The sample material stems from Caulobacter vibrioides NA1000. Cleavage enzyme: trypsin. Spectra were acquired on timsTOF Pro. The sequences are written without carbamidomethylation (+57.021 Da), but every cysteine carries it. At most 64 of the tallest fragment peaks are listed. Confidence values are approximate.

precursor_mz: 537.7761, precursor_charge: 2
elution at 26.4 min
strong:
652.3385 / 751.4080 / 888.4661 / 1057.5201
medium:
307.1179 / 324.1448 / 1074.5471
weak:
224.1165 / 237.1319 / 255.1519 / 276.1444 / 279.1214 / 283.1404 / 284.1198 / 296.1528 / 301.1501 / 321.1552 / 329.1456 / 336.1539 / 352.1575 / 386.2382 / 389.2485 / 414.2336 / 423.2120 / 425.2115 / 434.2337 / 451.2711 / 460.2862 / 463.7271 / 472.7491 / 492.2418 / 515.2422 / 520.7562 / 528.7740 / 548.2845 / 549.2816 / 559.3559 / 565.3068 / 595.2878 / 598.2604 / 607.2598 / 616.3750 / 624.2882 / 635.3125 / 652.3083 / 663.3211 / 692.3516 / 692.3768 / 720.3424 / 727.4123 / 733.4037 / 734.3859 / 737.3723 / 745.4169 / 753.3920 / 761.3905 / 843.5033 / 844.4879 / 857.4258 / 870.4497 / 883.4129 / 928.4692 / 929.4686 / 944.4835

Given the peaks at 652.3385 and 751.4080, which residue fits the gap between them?
Measured gap 99.0695 versus residue mass 99.0684: a match to valine (V).

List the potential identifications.
WHVSNIYR (99%)

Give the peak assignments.
751.4080	y6
888.4661	y7
652.3385	y5
1074.5471	precursor
324.1448	b2
423.2120	b3
565.3068	y4
321.1552	y2-NH3
720.3424	b6-NH3
296.1528	a2
870.4497	y7-H2O
607.2598	b5-NH3
301.1501	int(VSN)
283.1404	int(VSN-H2O)
237.1319	int(HV)
414.2336	int(VSNI)
734.3859	y6-NH3
737.3723	b6
883.4129	b7-NH3
528.7740	precursor-H2O++
548.2845	y4-NH3
635.3125	y5-NH3
434.2337	y3-NH3
733.4037	y6-H2O
624.2882	b5